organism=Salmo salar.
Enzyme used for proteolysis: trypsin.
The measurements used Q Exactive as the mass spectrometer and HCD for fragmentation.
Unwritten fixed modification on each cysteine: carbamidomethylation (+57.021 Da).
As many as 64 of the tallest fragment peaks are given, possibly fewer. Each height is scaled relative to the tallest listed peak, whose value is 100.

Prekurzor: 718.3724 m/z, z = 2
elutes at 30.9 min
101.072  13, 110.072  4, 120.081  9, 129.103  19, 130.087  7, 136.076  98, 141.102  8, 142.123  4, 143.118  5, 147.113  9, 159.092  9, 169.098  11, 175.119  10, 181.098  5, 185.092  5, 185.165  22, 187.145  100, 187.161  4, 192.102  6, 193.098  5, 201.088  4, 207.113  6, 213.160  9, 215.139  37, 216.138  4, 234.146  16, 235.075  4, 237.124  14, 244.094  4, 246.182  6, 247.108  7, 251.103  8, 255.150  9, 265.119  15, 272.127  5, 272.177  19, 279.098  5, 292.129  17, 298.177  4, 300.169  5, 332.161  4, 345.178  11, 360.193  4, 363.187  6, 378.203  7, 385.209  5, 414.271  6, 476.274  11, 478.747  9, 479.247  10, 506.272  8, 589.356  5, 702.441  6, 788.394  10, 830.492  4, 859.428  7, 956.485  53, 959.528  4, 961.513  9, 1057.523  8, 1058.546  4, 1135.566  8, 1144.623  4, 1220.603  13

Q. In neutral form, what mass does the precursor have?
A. Take the m/z, subtract 1.00728, multiply what remains by 2, and you get 1434.730 Da.

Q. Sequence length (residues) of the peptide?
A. Residues: 13.

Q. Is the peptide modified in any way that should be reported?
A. No.

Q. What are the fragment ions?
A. 147.11 = y1 | 234.15 = y2 | 363.19 = y3 | 476.27 = y4 | 589.36 = y5 | 702.44 = y6 | 830.49 = y7 | 1144.62 = y10 | 292.13 = b3 | 129.10 = y1-H2O | 130.09 = y1-NH3 | 216.14 = y2-H2O | 345.18 = y3-H2O | 101.07 = a2 | 136.08 = immonium Y

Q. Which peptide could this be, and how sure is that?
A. AGYANEQLLIESK
Confidence in the match: 0.99
Lower-ranked matches: none

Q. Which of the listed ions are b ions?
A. b3.